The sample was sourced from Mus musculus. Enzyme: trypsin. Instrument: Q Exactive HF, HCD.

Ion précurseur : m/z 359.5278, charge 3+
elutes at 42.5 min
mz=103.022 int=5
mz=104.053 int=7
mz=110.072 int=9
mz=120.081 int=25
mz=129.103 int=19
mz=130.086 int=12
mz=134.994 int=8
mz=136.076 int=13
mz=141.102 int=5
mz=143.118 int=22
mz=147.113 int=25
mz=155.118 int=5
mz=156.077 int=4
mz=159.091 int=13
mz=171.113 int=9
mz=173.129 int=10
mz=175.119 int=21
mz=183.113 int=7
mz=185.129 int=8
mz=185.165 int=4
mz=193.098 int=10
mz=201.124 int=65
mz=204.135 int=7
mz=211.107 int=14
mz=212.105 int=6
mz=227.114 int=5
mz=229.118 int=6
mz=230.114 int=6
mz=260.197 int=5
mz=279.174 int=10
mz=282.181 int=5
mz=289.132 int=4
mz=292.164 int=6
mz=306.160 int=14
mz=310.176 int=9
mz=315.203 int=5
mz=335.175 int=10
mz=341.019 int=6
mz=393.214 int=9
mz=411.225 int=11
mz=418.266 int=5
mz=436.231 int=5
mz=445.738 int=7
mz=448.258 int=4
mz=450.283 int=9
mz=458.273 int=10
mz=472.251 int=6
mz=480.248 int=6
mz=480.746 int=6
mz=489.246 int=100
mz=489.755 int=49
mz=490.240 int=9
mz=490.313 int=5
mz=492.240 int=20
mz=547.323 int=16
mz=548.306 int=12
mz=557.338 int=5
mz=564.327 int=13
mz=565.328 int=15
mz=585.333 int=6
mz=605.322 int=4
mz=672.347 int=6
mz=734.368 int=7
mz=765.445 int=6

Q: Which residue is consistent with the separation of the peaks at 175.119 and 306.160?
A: Spacing 131.041 -> methionine (M), residue mass 131.040.

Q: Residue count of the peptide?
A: Number of residues: 8.

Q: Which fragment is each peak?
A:
  175.119 y1 +R
  306.160 y2 +M
  492.240 y3 +W
  605.322 y4 +I
  734.368 y5 +E
  445.738 y6++ +R
  472.251 b4
  585.333 b5 +I
  289.132 y2-NH3
  480.248 y7-H2O++
  480.746 y7-NH3++
  557.338 a5
  104.053 imm M
  159.091 imm W

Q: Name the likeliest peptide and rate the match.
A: VSREIWMR (99%)

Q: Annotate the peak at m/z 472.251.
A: Peak m/z 472.251 -> b4: the first 4 residues (VSRE), charge 1+.

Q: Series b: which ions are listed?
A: b4 and b5.

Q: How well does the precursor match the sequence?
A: Theoretical m/z = 359.5272, thus error = +1.7 ppm.